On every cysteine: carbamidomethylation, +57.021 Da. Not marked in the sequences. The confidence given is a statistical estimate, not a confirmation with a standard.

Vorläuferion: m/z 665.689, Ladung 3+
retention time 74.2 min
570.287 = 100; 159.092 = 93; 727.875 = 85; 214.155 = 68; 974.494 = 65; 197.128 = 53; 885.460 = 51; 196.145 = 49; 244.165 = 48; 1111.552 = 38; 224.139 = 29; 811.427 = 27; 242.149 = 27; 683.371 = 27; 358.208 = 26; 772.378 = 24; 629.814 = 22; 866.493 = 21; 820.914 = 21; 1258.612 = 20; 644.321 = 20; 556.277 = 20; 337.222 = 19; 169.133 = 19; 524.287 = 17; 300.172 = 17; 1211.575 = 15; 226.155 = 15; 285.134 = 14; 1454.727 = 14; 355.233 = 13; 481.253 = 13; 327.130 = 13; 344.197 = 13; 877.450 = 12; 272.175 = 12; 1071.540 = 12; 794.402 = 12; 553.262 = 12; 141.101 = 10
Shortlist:
* QILWPVFHYQIPDNPK - near certain
Chemical formula: C97H139N23O23
Theoretical neutral mass: 1994.0414 Da
Share of listed intensity explained: 88%
Backbone bonds with an ion: 11 of 15
Species: Sordaria macrospora
Observed mass: 1994.045 Da
Order not shown by the fragments: Q1-I2, P5-V6, P12-D13, P15-K16
What each peak is: 159.092 Imm-W | 169.133 int(PV-CO) | 197.128 int(PV) | 214.155 a2 | 224.139 b2-H2O | 226.155 y2-H2O | 242.149 b2 | 244.165 y2 | 272.175 int(LW-CO) | 285.134 int(FH) | 300.172 int(LW) | 327.130 int(PDN) | 337.222 b3-H2O | 344.197 int(PVF) | 355.233 b3 | 358.208 y3 | 481.253 int(PVFH) | 524.287 b4-NH3 | 553.262 y5-NH3 | 556.277 y9^2+ | 570.287 y5 | 629.814 y10^2+ | 644.321 int(PVFHY) | 683.371 y6 | 727.875 y12^2+ | 772.378 int(PVFHYQ) | 794.402 y7-NH3 | 811.427 y7 | 820.914 y13^2+ | 866.493 b7-H2O | 877.450 y14^2+ | 974.494 y8 | 1111.552 y9 | 1258.612 y10 | 1454.727 y12

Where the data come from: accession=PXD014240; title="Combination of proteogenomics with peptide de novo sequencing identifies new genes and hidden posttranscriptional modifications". The sample derives from Sordaria macrospora. The sample: strain: R19027 (wild type); genotype: wild type; genome: PRJNA391581; material: mycelium; time: 7 days; medium: BMM liquid medium; method: trypsin digestion, pH 8. Enzyme used for proteolysis: trypsin.